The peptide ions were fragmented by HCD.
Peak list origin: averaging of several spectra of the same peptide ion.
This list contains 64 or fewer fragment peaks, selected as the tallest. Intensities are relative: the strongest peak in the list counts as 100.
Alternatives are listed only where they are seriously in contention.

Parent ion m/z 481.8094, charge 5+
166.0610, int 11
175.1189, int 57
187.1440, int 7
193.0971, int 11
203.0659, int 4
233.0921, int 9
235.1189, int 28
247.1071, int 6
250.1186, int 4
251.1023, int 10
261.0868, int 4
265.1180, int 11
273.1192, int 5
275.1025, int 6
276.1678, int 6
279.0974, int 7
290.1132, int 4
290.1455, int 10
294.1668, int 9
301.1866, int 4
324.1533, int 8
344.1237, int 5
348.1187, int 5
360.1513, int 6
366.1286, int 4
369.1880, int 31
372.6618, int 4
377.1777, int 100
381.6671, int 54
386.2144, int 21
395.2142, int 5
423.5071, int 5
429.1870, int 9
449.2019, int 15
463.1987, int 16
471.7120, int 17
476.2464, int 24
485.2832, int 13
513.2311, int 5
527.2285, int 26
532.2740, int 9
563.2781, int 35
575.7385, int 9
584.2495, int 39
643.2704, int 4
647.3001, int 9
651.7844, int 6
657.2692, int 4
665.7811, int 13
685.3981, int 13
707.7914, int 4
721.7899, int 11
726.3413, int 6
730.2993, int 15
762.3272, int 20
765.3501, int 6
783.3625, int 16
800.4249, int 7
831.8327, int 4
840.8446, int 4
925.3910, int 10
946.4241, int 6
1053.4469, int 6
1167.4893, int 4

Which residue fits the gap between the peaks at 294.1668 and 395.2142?
With a residue mass of 101.0477, threonine (T) matches the gap of 101.0474.

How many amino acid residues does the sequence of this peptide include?
19 residues in total.

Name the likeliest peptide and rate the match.
RHTHDDYQNYEYGYSVSDR
P(correct): 0.99
Could also be: none in contention

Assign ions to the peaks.
175.12: y1
203.07: int. SD
233.09: int. YS-H2O
251.10: int. YS
273.12: y2-NH3
279.10: int. DY
290.15: y2
294.17: b2
324.15: b5++
360.15: y3-NH3
372.66: b6-H2O++
377.18: y3
381.67: b6++
395.21: b3
463.20: b7++
476.25: y4
527.23: b8++
532.27: b4
563.28: y5
575.74: b9-NH3++
584.25: b9++
647.30: b5
657.27: b10-NH3++
665.78: b10++
721.79: b11-NH3++
726.34: y6
730.30: b11++
762.33: b6
765.35: y7-H2O
783.36: y7
831.83: b13-NH3++
925.39: b7
946.42: y8
1053.45: b8
1167.49: b9

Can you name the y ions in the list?
y1, y2, y3, y4, y5, y6, y7 and y8.